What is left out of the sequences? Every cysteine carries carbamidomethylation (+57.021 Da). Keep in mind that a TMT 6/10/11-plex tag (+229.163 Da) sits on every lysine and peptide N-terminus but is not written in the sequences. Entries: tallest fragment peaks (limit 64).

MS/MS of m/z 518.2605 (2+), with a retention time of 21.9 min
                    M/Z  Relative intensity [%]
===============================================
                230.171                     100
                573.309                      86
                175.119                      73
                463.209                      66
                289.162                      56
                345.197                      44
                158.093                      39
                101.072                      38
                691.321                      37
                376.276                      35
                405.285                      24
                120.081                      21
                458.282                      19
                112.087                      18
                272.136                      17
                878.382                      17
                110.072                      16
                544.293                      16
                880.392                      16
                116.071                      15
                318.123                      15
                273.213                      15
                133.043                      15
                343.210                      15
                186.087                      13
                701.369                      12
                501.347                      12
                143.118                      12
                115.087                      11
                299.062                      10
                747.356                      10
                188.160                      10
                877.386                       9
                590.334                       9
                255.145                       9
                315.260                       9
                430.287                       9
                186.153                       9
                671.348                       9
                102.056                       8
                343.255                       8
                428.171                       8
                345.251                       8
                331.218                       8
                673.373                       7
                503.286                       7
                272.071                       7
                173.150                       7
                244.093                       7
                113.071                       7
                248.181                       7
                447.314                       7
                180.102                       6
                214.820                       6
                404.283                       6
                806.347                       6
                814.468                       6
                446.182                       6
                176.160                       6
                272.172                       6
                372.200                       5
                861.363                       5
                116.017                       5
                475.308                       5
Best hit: DDIGACR
Conf.: possible, 45%
Competing matches: DIDGACR, unlikely, 15%
The order of two neighbouring residues is in doubt.
Ion assignments (top candidate):
| m/z | ion |
|---|---|
| 112.09 | imm(R-17) |
| 133.04 | imm(C(cam)) |
| 158.09 | y1-17 |
| 175.12 | y1 |
| 230.17 | cleaved tag |
| 318.12 | y2-17 |
| 345.20 | b1 |
| 446.18 | y4-17 |
| 463.21 | y4 |
| 573.31 | b3 |
| 673.37 | a5 |
| 691.32 | y6 |
| 701.37 | b5 |

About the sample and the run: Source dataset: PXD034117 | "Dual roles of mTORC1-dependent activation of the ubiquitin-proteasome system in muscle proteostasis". The specimen is from Mus musculus. Sample details: material: skeletal muscle. Enzyme: trypsin. Which instrument? Q Exactive HF.